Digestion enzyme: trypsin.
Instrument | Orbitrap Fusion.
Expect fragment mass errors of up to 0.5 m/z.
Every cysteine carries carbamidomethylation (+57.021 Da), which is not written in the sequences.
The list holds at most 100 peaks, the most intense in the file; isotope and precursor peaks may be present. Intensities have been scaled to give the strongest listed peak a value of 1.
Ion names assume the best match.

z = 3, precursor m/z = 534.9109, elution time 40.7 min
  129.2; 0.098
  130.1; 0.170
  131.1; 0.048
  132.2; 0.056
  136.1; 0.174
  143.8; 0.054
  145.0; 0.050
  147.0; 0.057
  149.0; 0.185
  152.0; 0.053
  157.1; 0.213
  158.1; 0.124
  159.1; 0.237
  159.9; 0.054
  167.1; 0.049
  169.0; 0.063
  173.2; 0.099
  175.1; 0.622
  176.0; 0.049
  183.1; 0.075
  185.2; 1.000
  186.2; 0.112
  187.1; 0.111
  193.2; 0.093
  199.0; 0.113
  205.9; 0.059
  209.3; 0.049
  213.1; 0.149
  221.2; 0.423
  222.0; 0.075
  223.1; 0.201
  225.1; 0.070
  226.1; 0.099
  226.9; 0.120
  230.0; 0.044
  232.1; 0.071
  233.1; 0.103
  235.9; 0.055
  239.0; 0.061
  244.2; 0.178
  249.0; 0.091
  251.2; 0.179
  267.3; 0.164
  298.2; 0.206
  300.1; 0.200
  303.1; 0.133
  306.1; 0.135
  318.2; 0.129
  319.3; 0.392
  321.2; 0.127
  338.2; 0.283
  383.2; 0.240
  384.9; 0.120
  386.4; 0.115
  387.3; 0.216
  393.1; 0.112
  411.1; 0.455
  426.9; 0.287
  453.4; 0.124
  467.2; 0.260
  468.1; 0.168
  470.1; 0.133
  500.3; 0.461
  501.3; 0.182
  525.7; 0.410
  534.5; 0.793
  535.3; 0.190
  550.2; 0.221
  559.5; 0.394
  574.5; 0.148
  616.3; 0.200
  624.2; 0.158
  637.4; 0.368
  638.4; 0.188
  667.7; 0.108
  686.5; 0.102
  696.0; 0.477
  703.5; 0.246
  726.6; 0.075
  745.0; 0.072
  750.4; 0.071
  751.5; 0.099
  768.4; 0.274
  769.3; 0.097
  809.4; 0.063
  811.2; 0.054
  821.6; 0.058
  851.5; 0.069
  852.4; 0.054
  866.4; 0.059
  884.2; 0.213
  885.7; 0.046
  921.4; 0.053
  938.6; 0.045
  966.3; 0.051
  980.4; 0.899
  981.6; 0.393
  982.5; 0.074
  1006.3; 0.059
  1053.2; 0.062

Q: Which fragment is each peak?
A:
y1 +R	175.1
y2 +Y	338.2
y3 +E	467.2
y5 +WD	768.4
y7 +PD	980.4
y8(2+) +H	559.5
y11(2+) +SGE	696.0
b2 +VI	213.1
b3 +S	300.1
y2-NH3	321.2
y5-H2O	750.4
a2	185.2
imm. Y	136.1
imm. W	159.1
y5 isotope	769.3
y7 isotope	981.6

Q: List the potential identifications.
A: VISGEHPDWDEYR, probability 99%